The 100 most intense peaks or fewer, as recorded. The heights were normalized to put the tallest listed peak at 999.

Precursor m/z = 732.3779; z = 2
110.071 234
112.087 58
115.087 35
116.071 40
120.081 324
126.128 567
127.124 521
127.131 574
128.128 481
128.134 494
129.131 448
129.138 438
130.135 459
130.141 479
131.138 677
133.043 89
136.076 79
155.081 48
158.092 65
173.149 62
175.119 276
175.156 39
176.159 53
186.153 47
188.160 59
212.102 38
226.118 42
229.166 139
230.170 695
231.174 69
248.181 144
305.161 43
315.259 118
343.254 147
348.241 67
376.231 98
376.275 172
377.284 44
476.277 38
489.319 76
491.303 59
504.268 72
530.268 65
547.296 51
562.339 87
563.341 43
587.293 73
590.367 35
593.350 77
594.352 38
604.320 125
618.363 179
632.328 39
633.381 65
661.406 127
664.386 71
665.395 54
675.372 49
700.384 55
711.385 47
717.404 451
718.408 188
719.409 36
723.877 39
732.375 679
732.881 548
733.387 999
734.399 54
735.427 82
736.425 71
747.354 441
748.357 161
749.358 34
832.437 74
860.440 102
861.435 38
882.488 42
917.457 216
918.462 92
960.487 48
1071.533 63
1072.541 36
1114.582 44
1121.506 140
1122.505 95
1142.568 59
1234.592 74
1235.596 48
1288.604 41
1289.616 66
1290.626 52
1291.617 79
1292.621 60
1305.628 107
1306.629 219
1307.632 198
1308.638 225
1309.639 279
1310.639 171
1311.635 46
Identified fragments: immonium R-NH3 = 112.087 | immonium F = 120.081 | reporter = 126.128 | reporter = 127.124 | reporter = 127.131 | reporter = 128.128 | reporter = 128.134 | reporter = 129.131 | reporter = 129.138 | reporter = 130.135 | reporter = 130.141 | reporter = 131.138 | immonium C(cam) = 133.043 | y1-NH3 = 158.092 | y1 = 175.119 | int GPG = 212.102 | int PGA = 226.118 | tag ion = 230.170 | tag ion isotope = 231.174 | y2-NH3 = 305.161 | a1 = 315.259 | b1 = 343.254 | y5-NH3 = 530.268 | y5 = 547.296 | y6-NH3 = 587.293 | y6 = 604.320 | b3 = 632.328 | y7-NH3 = 700.384 | y7 = 717.404 | y7 isotope = 718.408 | y7 2nd isotope = 719.409 | precursor++ = 732.375 | precursor++ isotope = 732.881 | b4 = 747.354 | b4 isotope = 748.357 | b4 2nd isotope = 749.358 | y8 = 832.437 | b5 = 860.440 | b6 = 917.457 | b6 isotope = 918.462 | b8 = 1071.533 | b8 isotope = 1072.541 | a9 = 1114.582 | y10 = 1121.506 | y10 isotope = 1122.505 | b9 = 1142.568
Matches: {"[TMT6plex]-LC[Carbamidomethyl]Q[Deamidated]DLGPGAFR": "99%"}
Modified residues: a TMT 6/10/11-plex tag on the N-terminus, carbamidomethylation on C2 and deamidation on Q3 | Calculated mass: 1462.7441 Da | Matched intensity: 67% | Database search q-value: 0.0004 | Precursor neutral mass: 1462.741 Da | Residues the ladder does not order: C2-Q3, P7-G8

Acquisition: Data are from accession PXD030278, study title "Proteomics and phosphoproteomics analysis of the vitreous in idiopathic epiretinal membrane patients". The biological source of the sample is Homo sapiens. Vitreous lysed with protease and phosphatase inhibitors, acetone-precipitated, trypsin-digested, TMT-labelled, high-pH RP fractionated into 9 fractions, IMAC phosphopeptide enrichment; nanoLC-MS/MS on Orbitrap Exploris 480 with FAIMS, DDA HCD. Sample conditions: material: vitreous humor. Proteolysis: trypsin. Precursors were fragmented using HCD; instrument: Orbitrap Exploris 480.